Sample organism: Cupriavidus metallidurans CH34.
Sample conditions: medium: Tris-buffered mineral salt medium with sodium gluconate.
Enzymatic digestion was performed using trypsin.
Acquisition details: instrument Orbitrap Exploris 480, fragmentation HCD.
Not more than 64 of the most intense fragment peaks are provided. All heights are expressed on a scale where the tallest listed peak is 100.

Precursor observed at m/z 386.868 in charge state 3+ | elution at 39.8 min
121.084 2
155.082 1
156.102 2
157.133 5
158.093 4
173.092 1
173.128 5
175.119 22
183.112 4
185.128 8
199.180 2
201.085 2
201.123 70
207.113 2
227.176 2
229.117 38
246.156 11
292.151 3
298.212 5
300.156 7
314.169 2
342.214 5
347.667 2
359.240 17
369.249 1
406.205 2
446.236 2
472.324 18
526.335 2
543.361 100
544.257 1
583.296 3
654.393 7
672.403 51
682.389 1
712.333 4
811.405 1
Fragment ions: 158.093 is y(1)-NH3 | 175.119 is y(1) | 207.113 is a(2) | 246.156 is y(2) | 292.151 is y(5)++ | 347.667 is y(6)-H2O++ | 406.205 is y(7)++ | 446.236 is y(4) | 583.296 is y(5) | 712.333 is y(6) | 811.405 is y(7)
Best match: FSLVEHEAAR
Estimated confidence: 90%
Elemental formula: C51H79N15O16
Explained intensity: 14%
Bond coverage: 6 of 9
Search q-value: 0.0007
Source protein: Ferric uptake regulator, Fur-family (Rmet_0128, Q1LS62)
Observed mass: 1157.582 Da
Order taken from the database: F1-L3, E7-A8